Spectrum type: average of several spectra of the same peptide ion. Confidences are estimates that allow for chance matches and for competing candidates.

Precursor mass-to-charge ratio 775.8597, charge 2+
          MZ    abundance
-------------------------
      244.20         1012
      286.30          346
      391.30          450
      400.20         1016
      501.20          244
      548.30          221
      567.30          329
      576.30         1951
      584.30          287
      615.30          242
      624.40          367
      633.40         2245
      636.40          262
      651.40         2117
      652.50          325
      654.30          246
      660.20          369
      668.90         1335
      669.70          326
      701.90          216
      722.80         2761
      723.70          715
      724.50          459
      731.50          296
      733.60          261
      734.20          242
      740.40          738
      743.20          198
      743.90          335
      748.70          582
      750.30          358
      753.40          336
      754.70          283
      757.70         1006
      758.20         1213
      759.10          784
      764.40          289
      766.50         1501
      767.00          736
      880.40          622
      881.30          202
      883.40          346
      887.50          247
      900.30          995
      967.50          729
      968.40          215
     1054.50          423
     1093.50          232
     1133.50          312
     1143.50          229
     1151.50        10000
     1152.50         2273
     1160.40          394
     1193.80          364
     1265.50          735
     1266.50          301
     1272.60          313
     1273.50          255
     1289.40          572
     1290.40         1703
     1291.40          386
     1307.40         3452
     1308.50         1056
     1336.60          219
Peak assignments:
244.20,y2
391.30,y3
651.40,y5
766.50,y6
880.40,y7
967.50,y8
1054.50,y9
1151.50,y10
576.30,y10(2+)
1265.50,y11
1336.60,y12
668.90,y12(2+)
286.30,b3
400.20,b4
584.30,b6
900.30,b9
1160.40,b11
1307.40,b12
1133.50,y10-H2O
567.30,b6-NH3
654.30,b7-NH3
883.40,b9-NH3
1143.50,b11-NH3
1289.40,b12-H2O
1290.40,b12-NH3
633.40,y5-H2O or y11(2+)
652.50,y5 isotope
881.30,y7 isotope
968.40,y8 isotope
1152.50,y10 isotope
1266.50,y11 isotope
1291.40,b12-NH3 isotope
1308.50,b12 isotope
Putative IDs:
1. DVANPSSNDPYFPK (confidence 99%)
Modified residues: none | Molecular formula: C69H99N17O24 | Calculated monoisotopic mass: 1549.7049 Da | Intensity explained: 72% | Bond coverage: 10 of 13 | From protein: Primary septum glucan endo-1,3-beta-D-glucosidase (eng1, Q9UT45)

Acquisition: Sample source (organism): Schizosaccharomyces pombe. Fragmentation: CID. Fragments were measured at unit resolution, so match them within 0.5 m/z.